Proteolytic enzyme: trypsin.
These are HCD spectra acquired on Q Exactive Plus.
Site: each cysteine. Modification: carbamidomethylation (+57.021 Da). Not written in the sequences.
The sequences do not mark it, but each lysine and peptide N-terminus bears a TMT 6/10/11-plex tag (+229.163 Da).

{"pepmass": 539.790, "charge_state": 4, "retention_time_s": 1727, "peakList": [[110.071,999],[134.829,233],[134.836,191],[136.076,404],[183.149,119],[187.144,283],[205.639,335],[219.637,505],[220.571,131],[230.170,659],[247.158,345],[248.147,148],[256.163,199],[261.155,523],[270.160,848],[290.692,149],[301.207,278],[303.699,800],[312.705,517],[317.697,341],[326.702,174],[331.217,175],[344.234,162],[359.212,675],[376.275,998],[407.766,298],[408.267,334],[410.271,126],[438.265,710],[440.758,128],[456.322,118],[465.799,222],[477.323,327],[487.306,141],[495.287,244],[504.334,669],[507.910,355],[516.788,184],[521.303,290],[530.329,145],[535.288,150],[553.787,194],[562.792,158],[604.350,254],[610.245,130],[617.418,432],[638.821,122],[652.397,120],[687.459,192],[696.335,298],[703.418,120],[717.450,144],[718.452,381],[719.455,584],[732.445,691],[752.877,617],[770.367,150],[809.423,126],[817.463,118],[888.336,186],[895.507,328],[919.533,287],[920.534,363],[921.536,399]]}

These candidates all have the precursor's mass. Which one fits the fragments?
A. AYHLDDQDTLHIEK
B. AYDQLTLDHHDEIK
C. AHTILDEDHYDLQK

C, which is AHTILDEDHYDLQK. Series b and y, matched ions: 2 for A, 2 for B and 19 for C.

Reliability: 99%
Peak annotations:
376.28  y1
504.33  y2
617.42  y3
732.45  y4
895.51  y5
516.79  y6²⁺
638.82  y8²⁺
696.34  y9²⁺
752.88  y10²⁺
809.42  y11²⁺
301.21  b1
438.27  b2
219.64  b2²⁺
270.16  b3²⁺
652.40  b4
326.70  b4²⁺
440.76  b6²⁺
562.79  b8²⁺
770.37  b11²⁺
487.31  y2-NH3
521.30  b3-H2O
261.16  b3-H2O²⁺
317.70  b4-H2O²⁺
553.79  b8-H2O²⁺
410.27  a2
535.29  p-H2O⁴⁺
110.07  Imm-H
136.08  Imm-Y
230.17  intact tag